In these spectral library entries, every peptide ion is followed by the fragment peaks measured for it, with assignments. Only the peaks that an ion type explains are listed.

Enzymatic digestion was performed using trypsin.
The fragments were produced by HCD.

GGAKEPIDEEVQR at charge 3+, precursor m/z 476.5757
[102.0547, 15] "Imm-E"
[175.1186, 54] "y1"
[286.1494, 14] "y2-17"
[303.1790, 23] "y2"
[402.2459, 54] "y3"
[425.2142, 17] "b5-18"
[443.2239, 66] "b5"
[513.2803, 14] "y4-18"
[531.2877, 49] "y4"
[540.2786, 57] "b6"
[653.3605, 25] "b7"
[768.3887, 26] "b8"
[775.3572, 100] "y6"
Certainty: 0.99